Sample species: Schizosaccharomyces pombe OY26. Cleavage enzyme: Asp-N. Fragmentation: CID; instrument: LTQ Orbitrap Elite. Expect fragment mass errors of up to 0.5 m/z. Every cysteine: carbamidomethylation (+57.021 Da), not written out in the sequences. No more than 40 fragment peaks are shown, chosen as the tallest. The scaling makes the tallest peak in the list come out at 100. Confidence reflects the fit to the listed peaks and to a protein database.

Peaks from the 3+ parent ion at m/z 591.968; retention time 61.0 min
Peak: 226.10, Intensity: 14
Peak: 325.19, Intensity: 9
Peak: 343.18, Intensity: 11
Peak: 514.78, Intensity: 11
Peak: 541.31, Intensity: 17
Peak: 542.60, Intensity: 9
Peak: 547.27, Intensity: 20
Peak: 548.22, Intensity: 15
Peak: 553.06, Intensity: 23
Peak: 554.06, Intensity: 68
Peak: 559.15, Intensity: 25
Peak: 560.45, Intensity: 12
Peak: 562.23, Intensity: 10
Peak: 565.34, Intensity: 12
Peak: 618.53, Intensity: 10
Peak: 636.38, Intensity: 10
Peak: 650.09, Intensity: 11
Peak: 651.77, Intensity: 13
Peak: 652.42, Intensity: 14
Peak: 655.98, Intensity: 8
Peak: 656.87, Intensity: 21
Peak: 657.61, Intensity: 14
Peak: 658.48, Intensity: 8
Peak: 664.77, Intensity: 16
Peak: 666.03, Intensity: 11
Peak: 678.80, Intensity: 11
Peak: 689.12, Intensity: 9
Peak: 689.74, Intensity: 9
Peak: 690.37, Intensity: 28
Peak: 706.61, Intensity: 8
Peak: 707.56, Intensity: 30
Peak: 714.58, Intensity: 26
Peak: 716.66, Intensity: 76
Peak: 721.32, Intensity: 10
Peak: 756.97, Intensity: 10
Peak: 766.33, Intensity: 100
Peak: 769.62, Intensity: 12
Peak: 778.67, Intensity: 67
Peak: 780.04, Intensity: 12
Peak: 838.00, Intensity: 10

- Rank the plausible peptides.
  DKVEWAREHFEKTV
Estimated probability: 99%

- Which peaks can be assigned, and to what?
  559.15: y9 2+ | 651.77: y10 2+ | 716.66: y11 2+ | 766.33: y12 2+ | 554.06: y13 3+ | 343.18: b3 | 650.09: b10 2+ | 714.58: b11 2+ | 778.67: b12 2+ | 707.56: y11-H2O 2+ | 226.10: b2-H2O | 325.19: b3-H2O | 769.62: b12-H2O 2+

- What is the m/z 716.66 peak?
  The signal at m/z 716.66 corresponds to y11 2+, namely the last 11 residues (EWAREHFEKTV), charge 2+.

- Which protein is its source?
  Large ribosomal subunit protein uL3A (rpl301, P40372), residues 190 to 203; number of other genes with the same peptide: 1.

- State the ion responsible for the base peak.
  m/z 766.33 is due to y12 2+, that is, the last 12 residues (VEWAREHFEKTV), charge 2+.